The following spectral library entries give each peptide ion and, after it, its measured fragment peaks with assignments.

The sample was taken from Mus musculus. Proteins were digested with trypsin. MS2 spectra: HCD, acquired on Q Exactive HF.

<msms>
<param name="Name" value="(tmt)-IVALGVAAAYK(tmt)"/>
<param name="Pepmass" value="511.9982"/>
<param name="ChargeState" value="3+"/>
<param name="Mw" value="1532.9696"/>
<peaks>
<ion mz="683.4650" intensity="100" ann="b5"/>
<ion mz="376.2755" intensity="43" ann="y1"/>
<ion mz="539.3389" intensity="41" ann="y2"/>
<ion mz="610.3759" intensity="23" ann="y3"/>
<ion mz="230.1701" intensity="20" ann="cleaved tag"/>
<ion mz="782.5333" intensity="18" ann="b6"/>
<ion mz="626.4437" intensity="16" ann="b4"/>
<ion mz="442.3226" intensity="14" ann="b2"/>
<ion mz="136.0757" intensity="14" ann="imm Y"/>
<ion mz="681.4135" intensity="12" ann="y4"/>
<ion mz="343.2540" intensity="12" ann="b1"/>
<ion mz="143.0815" intensity="8" ann="internal AA"/>
<ion mz="301.8849" intensity="7"/>
<ion mz="115.0868" intensity="7" ann="internal AA-CO"/>
<ion mz="477.3231" intensity="7"/>
<ion mz="752.4514" intensity="6" ann="y5"/>
<ion mz="176.0740" intensity="6"/>
<ion mz="342.2360" intensity="5"/>
<ion mz="315.2592" intensity="5" ann="a1"/>
<ion mz="606.3649" intensity="5"/>
<ion mz="853.5699" intensity="4" ann="b7"/>
<ion mz="287.1056" intensity="4"/>
<ion mz="754.5383" intensity="3" ann="a6"/>
<ion mz="305.1161" intensity="3"/>
<ion mz="207.1129" intensity="3"/>
<ion mz="313.7252" intensity="2"/>
<ion mz="485.3649" intensity="2" ann="a3"/>
<ion mz="598.4482" intensity="2" ann="a4"/>
<ion mz="694.3518" intensity="2"/>
<ion mz="204.0689" intensity="2"/>
<ion mz="259.1111" intensity="2"/>
<ion mz="217.0819" intensity="2"/>
<ion mz="359.2489" intensity="2" ann="y1-NH3"/>
<ion mz="171.1129" intensity="2" ann="internal VA"/>
<ion mz="391.7704" intensity="1"/>
<ion mz="215.1391" intensity="1"/>
<ion mz="807.4347" intensity="1"/>
<ion mz="157.0971" intensity="1" ann="internal GV"/>
<ion mz="414.3282" intensity="1" ann="a2"/>
<ion mz="188.1595" intensity="1"/>
<ion mz="175.1561" intensity="1"/>
<ion mz="171.0764" intensity="1"/>
<ion mz="588.3539" intensity="1"/>
<ion mz="593.3045" intensity="1"/>
<ion mz="175.1190" intensity="1"/>
<ion mz="243.1334" intensity="1"/>
<ion mz="173.1494" intensity="1"/>
<ion mz="214.1185" intensity="1" ann="internal AAA"/>
<ion mz="682.4634" intensity="1"/>
<ion mz="480.2658" intensity="1"/>
</peaks>
</msms>
Confidence: 0.99